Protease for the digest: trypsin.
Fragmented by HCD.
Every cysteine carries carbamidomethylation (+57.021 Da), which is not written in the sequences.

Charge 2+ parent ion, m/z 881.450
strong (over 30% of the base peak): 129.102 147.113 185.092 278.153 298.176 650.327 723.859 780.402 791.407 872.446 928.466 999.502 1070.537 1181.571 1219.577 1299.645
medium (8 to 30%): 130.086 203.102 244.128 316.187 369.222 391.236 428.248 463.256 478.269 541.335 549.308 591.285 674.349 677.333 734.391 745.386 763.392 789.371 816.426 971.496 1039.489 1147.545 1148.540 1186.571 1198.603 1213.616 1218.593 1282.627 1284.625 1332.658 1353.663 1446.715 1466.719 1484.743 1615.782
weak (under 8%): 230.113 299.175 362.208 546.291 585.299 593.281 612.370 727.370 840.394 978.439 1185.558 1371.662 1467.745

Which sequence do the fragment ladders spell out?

Precursor at m/z 881.450 and 2+, hence neutral mass 1760.885 Da.

y series, C-terminal residue first, counted from water plus a proton (19.018):
y1 147.113: +128.095 = K
y2 278.153: +131.040 = M
y3 391.236: +113.083 = L/I
y4 478.269: +87.033 = S
y5 549.308: +71.039 = A
y7 734.391: +185.083 = a gap that may be A + N, or G + Q (this step gives no order)
y8 791.407: +57.016 = G
y9 928.466: +137.059 = H
y10 999.502: +71.036 = A
y11 1070.537: +71.035 = A
y12 1198.603: +128.066 = Q
y13 1299.645: +101.042 = T
y14 1446.715: +147.070 = F
Remainder from the last y ion to MH+: 315.18 = an unassigned stretch

Reading from the N-terminal end, the b series starts at a proton (1.007):
b2 203.102: +202.095 = a gap that may be A + M, or T + T (this step gives no order)
b3 316.187: +113.085 = L/I
b4 463.256: +147.069 = F
b ion 763.392: +300.136 = a gap that may be H + Y, or N + W (this step gives no order)
b ion 971.496: +208.104 = a gap that may be A + H (this step gives no order)
b ion 1284.625: +313.129 = an unassigned stretch
b ion 1371.662: +87.037 = S
b ion 1484.743: +113.081 = L/I
b ion 1615.782: +131.039 = M
The gap from the last b ion to the whole peptide (MH+, less water) is 128.10, which corresponds to K

Together the steps give [gap 202.095]LFTQAAHG[gap 185.083]ASLMK, with each open stretch written as its mass. Any L could be I.

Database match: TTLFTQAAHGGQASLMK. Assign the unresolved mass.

The gap of 202.095 is TT, calculated 202.095.
The gap of 185.083 is GQ, calculated 185.080.
Whole peptide: calculated 1760.888 Da, measured 1760.885.

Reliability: very high
Fragment annotation: 147.113 = y1; 278.153 = y2; 391.236 = y3; 478.269 = y4; 549.308 = y5; 734.391 = y7; 791.407 = y8; 928.466 = y9; 999.502 = y10; 1070.537 = y11; 1198.603 = y12; 1299.645 = y13; 650.327 = y13 2+; 1446.715 = y14; 723.859 = y14 2+; 780.402 = y15 2+; 203.102 = b2; 316.187 = b3; 463.256 = b4; 763.392 = b7; 971.496 = b9; 1284.625 = b13; 1371.662 = b14; 1484.743 = b15; 1615.782 = b16; 129.102 = y1-H2O; 130.086 = y1-NH3; 1181.571 = y12-NH3; 591.285 = y12-NH3 2+; 1282.627 = y13-NH3; 185.092 = b2-H2O; 298.176 = b3-H2O; 546.291 = b5-H2O; 674.349 = b6-H2O; 745.386 = b7-H2O; 816.426 = b8-H2O; 1353.663 = b14-H2O; 677.333 = b14-H2O 2+; 1466.719 = b15-H2O; 872.446 = precursor-H2O 2+; 230.113 = int. TQ; 362.208 = int. TLF